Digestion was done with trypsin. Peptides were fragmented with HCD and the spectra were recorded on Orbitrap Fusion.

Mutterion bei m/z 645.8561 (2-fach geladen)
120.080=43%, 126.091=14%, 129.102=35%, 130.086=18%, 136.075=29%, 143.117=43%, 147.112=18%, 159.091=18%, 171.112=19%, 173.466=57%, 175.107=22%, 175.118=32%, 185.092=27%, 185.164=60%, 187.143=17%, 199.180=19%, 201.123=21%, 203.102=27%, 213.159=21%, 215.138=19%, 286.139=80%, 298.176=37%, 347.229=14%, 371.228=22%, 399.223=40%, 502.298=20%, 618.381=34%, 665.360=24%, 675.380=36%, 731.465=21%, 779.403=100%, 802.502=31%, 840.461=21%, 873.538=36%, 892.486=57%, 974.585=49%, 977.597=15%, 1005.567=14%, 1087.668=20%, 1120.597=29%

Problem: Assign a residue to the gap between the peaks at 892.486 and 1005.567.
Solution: The match is leucine or isoleucine (L/I): gap 113.081, residue mass 113.084.

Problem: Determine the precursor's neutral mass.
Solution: Evaluating 2 × (m/z − 1.00728) gives 1289.698 Da.

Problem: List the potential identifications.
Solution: GLDLINYVIDR (prob. 99%)

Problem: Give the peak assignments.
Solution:
immonium Y 136.075
a2 143.117
b2 171.112
y1 175.118
b3 286.139
a4 371.228
b4 399.223
y4 502.298
y5 665.360
y6 779.403
y7 892.486
y8 1005.567
y9 1120.597